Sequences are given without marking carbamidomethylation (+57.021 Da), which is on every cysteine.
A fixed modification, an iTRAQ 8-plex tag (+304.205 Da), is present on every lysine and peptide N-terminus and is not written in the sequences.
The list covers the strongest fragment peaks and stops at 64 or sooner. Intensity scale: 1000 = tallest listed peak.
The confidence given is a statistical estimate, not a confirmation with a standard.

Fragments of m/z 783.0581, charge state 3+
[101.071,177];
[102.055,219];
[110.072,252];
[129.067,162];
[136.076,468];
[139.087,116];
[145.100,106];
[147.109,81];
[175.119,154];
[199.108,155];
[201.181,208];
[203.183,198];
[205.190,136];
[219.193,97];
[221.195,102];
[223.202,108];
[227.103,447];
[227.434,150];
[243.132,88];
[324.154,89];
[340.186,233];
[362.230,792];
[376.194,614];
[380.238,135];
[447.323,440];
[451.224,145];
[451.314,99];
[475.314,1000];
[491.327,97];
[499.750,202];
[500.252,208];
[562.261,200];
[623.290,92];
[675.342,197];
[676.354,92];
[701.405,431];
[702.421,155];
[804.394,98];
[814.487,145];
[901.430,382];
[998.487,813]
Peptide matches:
  GIPELEQYDPPELADGSGR	99%
Molecular formula: C95[13C]7H159N26[15N]O36 | Calculated mass: 2346.1646 Da | Share of listed intensity explained: 76% | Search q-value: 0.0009 | From protein: N-terminal kinase-like protein (SCYL1, A0A8C2RXX7) | Protein positions: 177-195 | Organism: Capra hircus | Stretches of unproven order: P3-E4, E6-D9, A14-D15, G16-G18
Fragment annotation: 101.071 (immonium Q), 102.055 (immonium E), 136.076 (immonium Y), 175.119 (y1), 199.108 (internal PE-CO), 227.103 (internal PE), 243.132 (internal EL), 324.154 (internal PPE), 340.186 (internal IPE), 362.230 (b1), 376.194 (y4), 447.323 (a2), 451.224 (y9²⁺), 475.314 (b2), 499.750 (y10²⁺), 500.252 (y10²⁺ isotope), 562.261 (y6), 675.342 (y7), 701.405 (b4), 804.394 (y8), 814.487 (b5), 901.430 (y9), 998.487 (y10)

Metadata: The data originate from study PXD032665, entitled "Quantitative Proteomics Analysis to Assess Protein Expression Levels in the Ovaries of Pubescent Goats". The sample analysed here came from Capra hircus. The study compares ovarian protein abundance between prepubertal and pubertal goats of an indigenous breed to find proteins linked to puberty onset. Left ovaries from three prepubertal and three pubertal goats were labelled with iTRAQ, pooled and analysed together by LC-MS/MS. Conditions of this sample: strain: Anhui white goat; material: ovary; itraq mix: prepubertal and pubertal ovaries. The proteins were cleaved with trypsin. The mass spectrometer was Q Exactive HF.